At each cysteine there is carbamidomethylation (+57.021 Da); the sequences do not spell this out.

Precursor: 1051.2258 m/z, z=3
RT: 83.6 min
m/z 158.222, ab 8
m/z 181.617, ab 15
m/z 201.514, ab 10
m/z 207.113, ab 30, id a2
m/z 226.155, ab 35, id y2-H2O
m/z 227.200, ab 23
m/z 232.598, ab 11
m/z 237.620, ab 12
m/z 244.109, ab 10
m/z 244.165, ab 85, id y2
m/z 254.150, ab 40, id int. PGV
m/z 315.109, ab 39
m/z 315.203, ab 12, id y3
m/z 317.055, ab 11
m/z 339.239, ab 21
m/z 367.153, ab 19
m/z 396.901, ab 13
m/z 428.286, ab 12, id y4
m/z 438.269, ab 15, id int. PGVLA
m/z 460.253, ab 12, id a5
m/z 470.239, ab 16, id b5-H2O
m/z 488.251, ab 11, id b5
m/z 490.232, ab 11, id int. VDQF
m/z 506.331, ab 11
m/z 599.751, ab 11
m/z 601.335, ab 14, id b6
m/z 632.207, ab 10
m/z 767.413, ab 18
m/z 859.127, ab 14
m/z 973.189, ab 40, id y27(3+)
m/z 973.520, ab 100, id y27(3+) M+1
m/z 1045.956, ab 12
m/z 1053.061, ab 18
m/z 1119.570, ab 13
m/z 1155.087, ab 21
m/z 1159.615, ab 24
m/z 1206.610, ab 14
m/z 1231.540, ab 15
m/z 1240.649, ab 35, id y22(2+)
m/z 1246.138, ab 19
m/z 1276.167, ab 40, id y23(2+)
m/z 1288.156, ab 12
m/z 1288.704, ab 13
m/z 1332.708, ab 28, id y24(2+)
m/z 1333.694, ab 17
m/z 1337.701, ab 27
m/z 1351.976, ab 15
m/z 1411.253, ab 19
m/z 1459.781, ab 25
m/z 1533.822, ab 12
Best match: SFPGVLAYNVSKAAVDQFTRCVALELAPK [60%]; alternatively anything else [40%]
Measured neutral mass: 3150.656 Da

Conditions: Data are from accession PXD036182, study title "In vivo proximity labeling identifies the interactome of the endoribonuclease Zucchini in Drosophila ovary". Sample origin: Drosophila melanogaster. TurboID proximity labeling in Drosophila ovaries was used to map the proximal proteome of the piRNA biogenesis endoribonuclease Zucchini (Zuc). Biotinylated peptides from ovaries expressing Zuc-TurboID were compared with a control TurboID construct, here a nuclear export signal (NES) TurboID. Conditions of this sample: material: ovary; extract: streptavidin-enriched biotinylated peptides. Proteolysis: trypsin. Run on Orbitrap Eclipse, fragmented with HCD.